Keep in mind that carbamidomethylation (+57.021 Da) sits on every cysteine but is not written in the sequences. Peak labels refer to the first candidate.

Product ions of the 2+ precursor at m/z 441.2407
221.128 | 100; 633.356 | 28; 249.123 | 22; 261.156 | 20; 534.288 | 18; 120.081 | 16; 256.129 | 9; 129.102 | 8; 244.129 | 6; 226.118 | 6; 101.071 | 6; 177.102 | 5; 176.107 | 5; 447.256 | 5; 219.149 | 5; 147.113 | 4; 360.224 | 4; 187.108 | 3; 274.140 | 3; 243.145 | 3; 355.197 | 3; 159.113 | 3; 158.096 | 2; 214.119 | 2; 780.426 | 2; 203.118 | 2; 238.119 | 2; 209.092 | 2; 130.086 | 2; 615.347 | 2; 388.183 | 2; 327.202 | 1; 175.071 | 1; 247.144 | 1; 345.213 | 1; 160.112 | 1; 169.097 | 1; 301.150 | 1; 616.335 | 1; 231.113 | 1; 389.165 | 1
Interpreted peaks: y1 147.11, y2 261.16, y3 360.22, y4 447.26, y5 534.29, y6 633.36, y7 780.43, b2 249.12, y1-H2O 129.10, y1-NH3 130.09, y2-H2O 243.15, y2-NH3 244.13, y6-H2O 615.35, y6-NH3 616.34, b2-H2O 231.11, a2 221.13, int. VS-CO 159.11, int. VS-H2O 169.10, int. SS 175.07, int. VS 187.11, int. VN 214.12, int. FV-CO 219.15, int. FV 247.14, int. VSS-H2O 256.13, int. VSS 274.14, int. SVN 301.15, int. SSVN 388.18, imm(F) 120.08
Top hit: TFVSSVNK (confidence 99%)
Modified residues: none | Bonds covered: 7 of 7 | Observed mass: 880.467 Da | Residues whose order the peaks leave open: none

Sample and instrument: The sample material stems from Homo sapiens. Sample conditions: method: Q Exactive, LC-MS/MS. The digest was prepared with trypsin. Fragmentation mode: HCD.